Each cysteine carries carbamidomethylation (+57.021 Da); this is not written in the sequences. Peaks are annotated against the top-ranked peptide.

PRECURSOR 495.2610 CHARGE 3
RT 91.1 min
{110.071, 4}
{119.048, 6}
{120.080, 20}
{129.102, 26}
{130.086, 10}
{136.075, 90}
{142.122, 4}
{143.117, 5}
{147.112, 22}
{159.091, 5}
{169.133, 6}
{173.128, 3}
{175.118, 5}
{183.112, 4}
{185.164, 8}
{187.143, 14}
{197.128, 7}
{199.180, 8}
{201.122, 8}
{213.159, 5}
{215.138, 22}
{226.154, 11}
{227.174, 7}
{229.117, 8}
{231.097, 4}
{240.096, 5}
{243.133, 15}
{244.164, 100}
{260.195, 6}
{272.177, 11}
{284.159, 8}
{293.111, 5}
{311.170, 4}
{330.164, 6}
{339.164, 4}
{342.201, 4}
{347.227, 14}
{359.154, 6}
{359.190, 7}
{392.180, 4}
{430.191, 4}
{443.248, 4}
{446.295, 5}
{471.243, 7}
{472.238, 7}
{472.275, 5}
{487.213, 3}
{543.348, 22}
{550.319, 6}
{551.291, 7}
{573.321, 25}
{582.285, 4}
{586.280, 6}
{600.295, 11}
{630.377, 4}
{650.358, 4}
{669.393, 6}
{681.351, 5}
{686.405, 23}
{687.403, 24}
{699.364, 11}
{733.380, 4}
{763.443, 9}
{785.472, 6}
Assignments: 147.112 y1 +K | 260.195 y2 +L | 347.227 y3 +S | 446.295 y4 +V | 543.348 y5 +P | 272.177 y5^2 | 630.377 y6 +S | 687.403 y7 +G | 243.133 b2 +IE | 342.201 b3 +V | 471.243 b4 +E | 129.102 y1-H2O | 130.086 y1-NH3 | 669.393 y7-H2O | 215.138 a2 | 443.248 a4 | 284.159 int. SPV | 392.180 int. VEY | 136.075 imm Y
Best candidate: IEVEYYGSPVSLK
How sure: 0.99
Modifications: none
Mass error: +0.4 ppm
Explained intensity: 42%
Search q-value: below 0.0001
Observed mass: 1482.761 Da
Order taken from the database: I1-E2

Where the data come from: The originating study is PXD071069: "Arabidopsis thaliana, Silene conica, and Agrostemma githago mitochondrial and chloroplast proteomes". Experimental condition: organism: Arabidopsis thaliana; strain: Col-0; material: purified chloroplasts from rosette leaves; time: about 9 weeks after sowing; medium: potting mix, short day (10 h light); extract: PreOmics iST lysis, S-trap tryptic digest. Digested with trypsin. MS/MS on Q Exactive HF, fragmentation by HCD.